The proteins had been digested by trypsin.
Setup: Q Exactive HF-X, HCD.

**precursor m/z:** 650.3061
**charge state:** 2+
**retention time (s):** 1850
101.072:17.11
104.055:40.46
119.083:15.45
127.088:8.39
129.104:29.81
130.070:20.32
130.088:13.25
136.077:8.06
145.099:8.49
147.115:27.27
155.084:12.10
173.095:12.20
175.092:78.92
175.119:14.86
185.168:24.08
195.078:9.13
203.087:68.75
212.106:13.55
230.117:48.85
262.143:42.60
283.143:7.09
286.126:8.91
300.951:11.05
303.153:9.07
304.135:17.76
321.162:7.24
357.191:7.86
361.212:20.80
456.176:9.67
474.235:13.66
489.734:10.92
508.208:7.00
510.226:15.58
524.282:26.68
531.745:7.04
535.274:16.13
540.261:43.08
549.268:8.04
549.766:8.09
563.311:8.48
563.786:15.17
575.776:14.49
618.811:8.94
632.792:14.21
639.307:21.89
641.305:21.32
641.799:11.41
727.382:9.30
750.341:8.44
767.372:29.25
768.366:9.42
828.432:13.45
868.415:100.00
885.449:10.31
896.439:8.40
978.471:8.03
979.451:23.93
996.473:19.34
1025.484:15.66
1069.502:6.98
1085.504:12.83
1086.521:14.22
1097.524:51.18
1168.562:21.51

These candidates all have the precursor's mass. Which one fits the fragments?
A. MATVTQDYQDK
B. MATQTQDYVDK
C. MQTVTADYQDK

Best fit: B

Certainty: 99%
Ions assigned: y7 at 868.415, a2 at 175.092, b2 at 203.087, y9 at 1097.524, internal TQ at 230.117, y9-H2O²⁺ at 540.261, y2 at 262.143, imm(M) at 104.055, y1-H2O at 129.104, y6 at 767.372, y1 at 147.115, y4 at 524.282, y8-NH3 at 979.451, y5 at 639.307, y10 at 1168.562, parent-H2O²⁺ at 641.305, y3 at 361.212, y8 at 996.473, b3 at 304.135, imm(Q) at 101.072, y10-H2O²⁺ at 575.776, internal TQ-H2O at 212.106, y1-NH3 at 130.088, internal AT at 173.095, internal AT-H2O at 155.084, parent-NH3²⁺ at 641.799, y8-H2O²⁺ at 489.734, b3-H2O at 286.126, internal AT-CO at 145.099, y6-NH3 at 750.341, y9²⁺ isotope at 549.766, imm(Y) at 136.077, y9²⁺ at 549.268, y8-H2O at 978.471, internal TQDY at 508.208